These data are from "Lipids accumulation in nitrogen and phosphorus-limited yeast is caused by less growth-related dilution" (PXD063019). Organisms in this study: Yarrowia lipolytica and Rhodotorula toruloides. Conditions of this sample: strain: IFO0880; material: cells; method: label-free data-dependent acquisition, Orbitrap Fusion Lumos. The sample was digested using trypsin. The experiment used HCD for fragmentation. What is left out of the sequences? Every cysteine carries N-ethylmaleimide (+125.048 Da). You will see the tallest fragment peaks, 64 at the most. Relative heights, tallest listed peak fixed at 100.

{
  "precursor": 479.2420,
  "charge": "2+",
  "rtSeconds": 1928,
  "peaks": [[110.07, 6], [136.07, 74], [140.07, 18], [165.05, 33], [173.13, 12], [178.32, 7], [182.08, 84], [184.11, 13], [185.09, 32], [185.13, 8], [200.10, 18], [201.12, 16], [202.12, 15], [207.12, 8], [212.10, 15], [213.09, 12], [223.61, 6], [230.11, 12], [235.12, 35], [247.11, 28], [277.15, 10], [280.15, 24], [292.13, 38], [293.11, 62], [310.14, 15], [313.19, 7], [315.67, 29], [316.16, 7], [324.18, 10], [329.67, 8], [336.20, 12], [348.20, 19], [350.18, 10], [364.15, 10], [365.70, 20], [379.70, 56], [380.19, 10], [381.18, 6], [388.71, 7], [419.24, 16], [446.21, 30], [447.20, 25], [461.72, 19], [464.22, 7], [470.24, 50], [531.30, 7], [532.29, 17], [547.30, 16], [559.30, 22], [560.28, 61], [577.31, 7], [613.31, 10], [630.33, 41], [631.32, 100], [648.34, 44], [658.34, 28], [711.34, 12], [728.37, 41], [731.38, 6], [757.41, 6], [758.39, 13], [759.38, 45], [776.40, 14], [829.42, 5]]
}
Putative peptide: QTPHLAQY
Probability correct: 99%
Other contenders: -
Mods: none
Elemental formula: C43H64N12O13
Error: -2.2 ppm
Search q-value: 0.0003
Termini: one end was not made by the enzyme
Residues the ladder does not order: none
Fragment assignments: 110.07 imm H, 136.07 imm Y, 182.08 y(1), 185.13 int(LA), 200.10 int(AQ), 202.12 a(2), 207.12 int(PH-CO), 212.10 b(2)-H2O, 213.09 b(2)-NH3, 223.61 b(4)-H2O 2+, 230.11 b(2), 235.12 int(PH), 280.15 b(5)-H2O 2+, 292.13 y(2)-H2O, 293.11 y(2)-NH3, 310.14 y(2), 313.19 int(LAQ), 315.67 b(6)-H2O 2+, 316.16 y(5) 2+, 364.15 y(3)-NH3, 379.70 b(7)-H2O 2+, 380.19 b(7)-NH3 2+, 381.18 y(3), 388.71 b(7) 2+, 419.24 int(PHLA), 446.21 b(4)-H2O, 447.20 b(4)-NH3, 464.22 b(4), 470.24 precursor-H2O 2+, 547.30 int(PHLAQ), 559.30 b(5)-H2O, 560.28 b(5)-NH3, 577.31 b(5), 630.33 b(6)-H2O, 631.32 y(5), 648.34 b(6), 711.34 y(6)-NH3, 728.37 y(6), 758.39 b(7)-H2O, 759.38 b(7)-NH3, 776.40 b(7), 829.42 y(7)